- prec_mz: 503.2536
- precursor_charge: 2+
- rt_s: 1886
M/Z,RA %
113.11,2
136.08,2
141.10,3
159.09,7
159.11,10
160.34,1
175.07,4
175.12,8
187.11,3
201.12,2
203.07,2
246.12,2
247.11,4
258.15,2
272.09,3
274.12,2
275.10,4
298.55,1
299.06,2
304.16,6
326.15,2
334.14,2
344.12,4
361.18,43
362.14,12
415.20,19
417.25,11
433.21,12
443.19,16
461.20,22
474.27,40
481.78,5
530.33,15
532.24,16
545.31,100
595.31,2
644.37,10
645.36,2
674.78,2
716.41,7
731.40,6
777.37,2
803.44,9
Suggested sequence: (pyro)-QYSVALGER (very strong, 99%)
Chemical formula: C44H68N12O15
Theoretical neutral mass: 1004.4927 Da
Error: -0.1 ppm
Intensity explained: 75%
Backbone bonds with an ion: 7 of 8
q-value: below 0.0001
Neutral mass: 1004.493 Da
Order not fixed by the main ion series: Q1-Y2
Ion assignments: 175.12 = y1 | 304.16 = y2 | 361.18 = y3 | 474.27 = y4 | 545.31 = y5 | 644.37 = y6 | 731.40 = y7 | 275.10 = b2 | 362.14 = b3 | 461.20 = b4 | 532.24 = b5 | 344.12 = b3-18 | 443.19 = b4-18 | 247.11 = a2 | 334.14 = a3 | 433.21 = a4 | 159.11 = int. SV-28 | 187.11 = int. SV | 258.15 = int. SVA | 136.08 = immonium Y

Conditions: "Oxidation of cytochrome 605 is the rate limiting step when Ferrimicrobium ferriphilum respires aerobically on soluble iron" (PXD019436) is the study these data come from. The sample was prepared from Ferrimicrobium acidiphilum DSM 19497. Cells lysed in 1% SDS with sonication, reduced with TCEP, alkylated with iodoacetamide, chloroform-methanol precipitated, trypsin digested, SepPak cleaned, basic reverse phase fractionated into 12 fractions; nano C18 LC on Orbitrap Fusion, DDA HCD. Conditions of this sample: strain: DSM 19497; material: cells. The digest was prepared with trypsin. Mass spectrometer: Orbitrap Fusion. Fragmentation method: HCD.